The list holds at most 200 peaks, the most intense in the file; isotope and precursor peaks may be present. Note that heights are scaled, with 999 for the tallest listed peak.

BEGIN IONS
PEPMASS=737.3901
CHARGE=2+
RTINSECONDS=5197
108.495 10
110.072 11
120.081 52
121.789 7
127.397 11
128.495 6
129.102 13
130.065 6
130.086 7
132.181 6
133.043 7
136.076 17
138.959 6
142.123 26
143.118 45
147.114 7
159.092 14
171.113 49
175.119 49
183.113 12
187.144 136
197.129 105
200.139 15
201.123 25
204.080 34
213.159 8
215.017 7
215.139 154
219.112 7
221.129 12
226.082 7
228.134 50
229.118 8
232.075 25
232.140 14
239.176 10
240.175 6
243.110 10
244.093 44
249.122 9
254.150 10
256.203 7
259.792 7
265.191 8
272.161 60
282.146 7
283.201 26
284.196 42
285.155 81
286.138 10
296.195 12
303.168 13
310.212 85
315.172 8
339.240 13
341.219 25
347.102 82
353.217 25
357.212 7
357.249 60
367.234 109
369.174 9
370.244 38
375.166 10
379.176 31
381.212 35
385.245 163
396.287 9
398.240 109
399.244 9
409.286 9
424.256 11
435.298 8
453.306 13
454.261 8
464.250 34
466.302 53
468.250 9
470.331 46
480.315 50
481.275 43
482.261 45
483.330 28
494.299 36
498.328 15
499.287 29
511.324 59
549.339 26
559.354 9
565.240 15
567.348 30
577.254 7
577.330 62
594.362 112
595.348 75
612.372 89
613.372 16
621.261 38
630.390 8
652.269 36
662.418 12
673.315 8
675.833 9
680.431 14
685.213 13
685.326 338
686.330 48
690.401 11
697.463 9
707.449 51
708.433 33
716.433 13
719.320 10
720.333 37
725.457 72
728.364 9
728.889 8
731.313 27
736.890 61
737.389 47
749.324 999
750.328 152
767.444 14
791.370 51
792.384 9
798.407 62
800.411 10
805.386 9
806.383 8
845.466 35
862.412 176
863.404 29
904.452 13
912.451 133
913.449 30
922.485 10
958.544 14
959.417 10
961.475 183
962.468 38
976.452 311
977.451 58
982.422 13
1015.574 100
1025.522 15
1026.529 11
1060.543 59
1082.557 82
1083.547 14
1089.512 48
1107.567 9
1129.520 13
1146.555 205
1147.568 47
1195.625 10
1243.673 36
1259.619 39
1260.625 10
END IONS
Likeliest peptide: ITIGLNLPSGEM[Oxidation]GR
Est. probability: 0.99
Formula: C62H108N18O21S
Monoisotopic mass: 1472.7657 Da
Matched intensity: 67%
Backbone bonds with an ion: 11 of 13
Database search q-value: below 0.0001
From protein: Aspartate carbamoyltransferase regulatory chain (pyrI, P0A7F5)
Organism: Escherichia coli
Order not fixed by the main ion series: I1-T2, G10-E11
Peaks accounted for: 143.118 [int. IG-CO]; 171.113 [int. IG]; 175.119 [y1]; 187.144 [a2]; 197.129 [b2-H2O]; 200.139 [int. LN-CO]; 215.139 [b2]; 228.134 [int. LN]; 232.140 [y2]; 254.150 [int. TIG-H2O]; 272.161 [int. TIG]; 284.196 [int. IGL]; 285.155 [int. GLN]; 310.212 [b3-H2O]; 341.219 [int. LNL]; 357.249 [a4]; 367.234 [b4-H2O]; 375.166 [y7 2+]; 379.176 [y3]; 385.245 [b4]; 398.240 [int. IGLN]; 399.244 [int. IGLN iso1]; 470.331 [a5]; 480.315 [b5-H2O]; 498.328 [b5]; 565.240 [y5]; 594.362 [b6-H2O]; 595.348 [b6-NH3]; 612.372 [b6]; 613.372 [b6 iso1]; 652.269 [y6]; 685.326 [y7-CH4SO]; 686.330 [y7-CH4SO iso1]; 697.463 [a7]; 707.449 [b7-H2O]; 708.433 [b7-NH3]; 725.457 [b7]; 731.313 [y7-H2O]; 737.389 [precursor 2+]; 749.324 [y7]; 750.328 [y7 iso1]; 798.407 [y8-CH4SO]; 862.412 [y8]; 912.451 [y9-CH4SO]; 913.449 [y9-CH4SO iso1]; 959.417 [y9-NH3]; 976.452 [y9]; 977.451 [y9 iso1]; 1082.557 [y11-CH4SO]; 1146.555 [y11]; 1147.568 [y11 iso1]

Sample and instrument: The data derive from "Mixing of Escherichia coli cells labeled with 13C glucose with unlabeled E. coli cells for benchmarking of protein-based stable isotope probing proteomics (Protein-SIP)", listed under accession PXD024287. The sample material stems from Escherichia coli. SDT lysis at 95 °C, FASP tryptic digestion; 400 ng peptides on a C18 precolumn and 50 cm PepMap C18 EASY-Spray column, 140 min gradient, Q Exactive Plus, MS1 resolution 70,000. Conditions of this sample: strain: K-12; material: cell pellet; medium: M9 minimal medium with glucose. The proteins were cleaved with trypsin. MS2 spectra: HCD, acquired on Q Exactive Plus.